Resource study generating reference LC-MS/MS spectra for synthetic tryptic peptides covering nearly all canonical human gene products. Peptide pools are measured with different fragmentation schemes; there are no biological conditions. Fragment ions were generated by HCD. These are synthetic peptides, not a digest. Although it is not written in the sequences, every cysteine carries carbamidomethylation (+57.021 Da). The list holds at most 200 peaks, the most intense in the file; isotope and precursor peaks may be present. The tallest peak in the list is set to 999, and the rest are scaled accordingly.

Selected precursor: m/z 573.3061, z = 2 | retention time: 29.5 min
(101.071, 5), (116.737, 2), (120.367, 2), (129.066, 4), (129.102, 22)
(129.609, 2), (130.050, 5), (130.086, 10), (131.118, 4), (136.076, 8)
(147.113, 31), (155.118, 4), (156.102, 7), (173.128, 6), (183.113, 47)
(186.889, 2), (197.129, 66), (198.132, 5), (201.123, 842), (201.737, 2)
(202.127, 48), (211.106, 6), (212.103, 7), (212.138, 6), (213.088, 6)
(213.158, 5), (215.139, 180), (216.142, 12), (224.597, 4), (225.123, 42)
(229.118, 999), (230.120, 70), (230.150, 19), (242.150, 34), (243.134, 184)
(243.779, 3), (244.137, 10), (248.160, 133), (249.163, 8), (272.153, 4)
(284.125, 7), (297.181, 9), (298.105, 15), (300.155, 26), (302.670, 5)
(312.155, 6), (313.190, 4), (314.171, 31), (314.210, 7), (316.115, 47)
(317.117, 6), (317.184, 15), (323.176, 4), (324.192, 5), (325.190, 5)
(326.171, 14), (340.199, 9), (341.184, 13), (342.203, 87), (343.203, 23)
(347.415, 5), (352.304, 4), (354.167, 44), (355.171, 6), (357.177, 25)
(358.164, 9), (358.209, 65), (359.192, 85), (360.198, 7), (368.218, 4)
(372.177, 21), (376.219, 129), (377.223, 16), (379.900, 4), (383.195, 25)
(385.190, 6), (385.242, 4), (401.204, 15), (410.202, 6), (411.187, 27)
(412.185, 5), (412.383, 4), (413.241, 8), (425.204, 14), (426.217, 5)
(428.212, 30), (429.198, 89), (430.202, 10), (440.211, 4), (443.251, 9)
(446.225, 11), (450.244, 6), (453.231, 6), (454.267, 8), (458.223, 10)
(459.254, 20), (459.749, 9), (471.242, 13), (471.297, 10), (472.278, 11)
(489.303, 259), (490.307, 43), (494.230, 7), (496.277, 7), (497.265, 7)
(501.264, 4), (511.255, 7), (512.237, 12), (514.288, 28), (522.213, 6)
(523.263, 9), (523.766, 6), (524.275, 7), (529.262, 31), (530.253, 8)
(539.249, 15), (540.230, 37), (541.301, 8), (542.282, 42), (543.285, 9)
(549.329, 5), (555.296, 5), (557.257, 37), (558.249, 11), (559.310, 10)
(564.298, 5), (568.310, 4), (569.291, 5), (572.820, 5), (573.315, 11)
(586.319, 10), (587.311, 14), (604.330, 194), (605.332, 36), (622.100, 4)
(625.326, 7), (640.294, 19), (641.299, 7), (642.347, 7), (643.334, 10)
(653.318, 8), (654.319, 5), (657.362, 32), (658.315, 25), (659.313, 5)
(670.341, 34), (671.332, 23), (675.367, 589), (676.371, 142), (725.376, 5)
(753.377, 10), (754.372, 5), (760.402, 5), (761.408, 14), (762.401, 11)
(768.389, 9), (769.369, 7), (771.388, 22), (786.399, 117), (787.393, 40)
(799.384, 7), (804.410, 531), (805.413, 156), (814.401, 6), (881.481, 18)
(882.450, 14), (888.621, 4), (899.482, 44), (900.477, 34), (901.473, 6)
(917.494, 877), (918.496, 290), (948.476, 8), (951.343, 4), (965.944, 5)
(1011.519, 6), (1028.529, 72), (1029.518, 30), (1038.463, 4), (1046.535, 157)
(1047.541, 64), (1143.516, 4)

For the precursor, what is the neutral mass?
That works out to 1144.598 Da: (m/z − 1.00728) × 2.

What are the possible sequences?
* VELEADLQTK (confident, 99%)

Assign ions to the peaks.
- 147.113: y1 +K
- 248.160: y2 +T
- 376.219: y3 +Q
- 489.303: y4 +L
- 604.330: y5 +D
- 302.670: y5++
- 675.367: y6 +A
- 804.410: y7 +E
- 917.494: y8 +L
- 459.254: y8++
- 1046.535: y9 +E
- 229.118: b2 +VE
- 342.203: b3 +L
- 471.242: b4 +E
- 542.282: b5 +A
- 129.102: y1-H2O
- 130.086: y1-NH3
- 230.150: y2-H2O
- 358.209: y3-H2O
- 359.192: y3-NH3
- 471.297: y4-H2O
- 472.278: y4-NH3
- 586.319: y5-H2O
- 657.362: y6-H2O
- 786.399: y7-H2O
- 899.482: y8-H2O
- 450.244: y8-H2O++
- 1028.529: y9-H2O
- 1029.518: y9-NH3
- 211.106: b2-H2O
- 324.192: b3-H2O
- 453.231: b4-H2O
- 524.275: b5-H2O
- 201.123: a2
- 314.210: a3
- 443.251: a4
- 514.288: a5
- 564.298: prec-H2O++
- 215.139: internal-EL-CO
- 225.123: internal-EL-H2O
- 242.150: internal-LQ
- 243.134: internal-EL
- 298.105: internal-EAD-H2O
- 300.155: internal-ADL
- 314.171: internal-LEA
- 316.115: internal-EAD
- 354.167: internal-ELE-H2O
- 357.177: internal-DLQ
- 372.177: internal-ELE
- 428.212: internal-ADLQ
- 429.198: internal-LEAD
- 458.223: internal-DLQT
- 101.071: imm Q
- 202.127: a2 M+1
- 216.142: internal-EL-CO M+1
- 230.120: b2 M+1
- 244.137: internal-EL M+1
- 249.163: y2 M+1
- 317.117: internal-EAD M+1
- 343.203: b3 M+1
- 355.171: internal-ELE-H2O M+1
- 360.198: y3-NH3 M+1
- 377.223: y3 M+1
- 430.202: internal-LEAD M+1
- 490.307: y4 M+1
- 543.285: b5 M+1
- 605.332: y5 M+1
- 676.371: y6 M+1
- 805.413: y7 M+1
- 900.477: y8-H2O M+1
- 901.473: y8-H2O M+2
- 918.496: y8 M+1
- 1047.541: y9 M+1

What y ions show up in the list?
y1, y2, y3, y4, y5, y6, y7, y8 and y9.

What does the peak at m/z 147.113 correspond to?
The identity of the m/z 147.113 peak is y1: the last residue (K), charge 1+.